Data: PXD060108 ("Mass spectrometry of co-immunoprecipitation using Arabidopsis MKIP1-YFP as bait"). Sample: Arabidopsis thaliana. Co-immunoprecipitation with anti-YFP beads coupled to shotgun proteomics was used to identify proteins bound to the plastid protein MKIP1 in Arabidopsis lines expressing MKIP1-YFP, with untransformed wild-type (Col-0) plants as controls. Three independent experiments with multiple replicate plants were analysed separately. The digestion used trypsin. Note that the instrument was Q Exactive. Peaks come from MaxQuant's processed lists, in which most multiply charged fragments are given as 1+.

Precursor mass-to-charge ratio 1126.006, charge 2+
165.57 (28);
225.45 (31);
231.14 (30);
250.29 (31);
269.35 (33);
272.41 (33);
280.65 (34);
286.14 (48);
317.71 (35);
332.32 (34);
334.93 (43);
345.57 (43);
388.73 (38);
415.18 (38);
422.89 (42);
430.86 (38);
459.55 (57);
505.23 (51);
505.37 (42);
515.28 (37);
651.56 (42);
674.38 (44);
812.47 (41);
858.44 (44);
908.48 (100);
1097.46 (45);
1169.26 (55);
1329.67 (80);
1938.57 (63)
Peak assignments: y7 = 674.38, y9 = 908.48, b3 = 286.14, b4 = 415.18
Possible identities:
  DGLEFTETDGYDFSGGSNVLK (possible, 60%)
  another sequence or form (possible, 40%)
Measured neutral mass: 2249.997 Da